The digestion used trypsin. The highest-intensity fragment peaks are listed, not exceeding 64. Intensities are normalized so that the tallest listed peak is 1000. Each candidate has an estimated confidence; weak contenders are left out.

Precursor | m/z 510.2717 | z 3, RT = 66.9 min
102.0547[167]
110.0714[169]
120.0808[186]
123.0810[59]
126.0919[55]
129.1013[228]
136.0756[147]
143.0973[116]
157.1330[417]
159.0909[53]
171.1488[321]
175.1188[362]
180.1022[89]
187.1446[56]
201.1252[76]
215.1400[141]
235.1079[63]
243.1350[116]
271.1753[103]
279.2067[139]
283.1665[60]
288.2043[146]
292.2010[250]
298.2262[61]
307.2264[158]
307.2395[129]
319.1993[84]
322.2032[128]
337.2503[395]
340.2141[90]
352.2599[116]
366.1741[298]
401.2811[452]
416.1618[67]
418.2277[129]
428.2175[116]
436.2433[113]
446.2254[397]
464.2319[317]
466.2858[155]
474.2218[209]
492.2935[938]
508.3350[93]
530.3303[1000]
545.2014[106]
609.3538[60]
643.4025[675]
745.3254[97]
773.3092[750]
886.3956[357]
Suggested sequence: DIHYDELLELIR, 99%
Modified residues: none
Monoisotopic mass: 1527.7933 Da
Cleavages seen: 7 of 11
Observed mass: 1527.793 Da
Order taken from the database: D1-H3, Y4-E6
Labelled peaks:
102.0547[167] = immonium E
110.0714[169] = immonium H
120.0808[186] = none
123.0810[59] = none
126.0919[55] = none
129.1013[228] = none
136.0756[147] = immonium Y
143.0973[116] = none
157.1330[417] = none
159.0909[53] = none
171.1488[321] = none
175.1188[362] = y1
180.1022[89] = none
187.1446[56] = none
201.1252[76] = a2
215.1400[141] = EL-CO internal
235.1079[63] = none
243.1350[116] = EL internal
271.1753[103] = y2-NH3
279.2067[139] = none
283.1665[60] = none
288.2043[146] = y2
292.2010[250] = none
298.2262[61] = none
307.2264[158] = none
307.2395[129] = none
319.1993[84] = none
322.2032[128] = none
337.2503[395] = none
340.2141[90] = none
352.2599[116] = none
366.1741[298] = b3
401.2811[452] = y3
416.1618[67] = none
418.2277[129] = none
428.2175[116] = none
436.2433[113] = none
446.2254[397] = none
464.2319[317] = none
466.2858[155] = none
474.2218[209] = none
492.2935[938] = none
508.3350[93] = none
530.3303[1000] = y4
545.2014[106] = HYDE internal
609.3538[60] = none
643.4025[675] = y5
745.3254[97] = none
773.3092[750] = b6
886.3956[357] = b7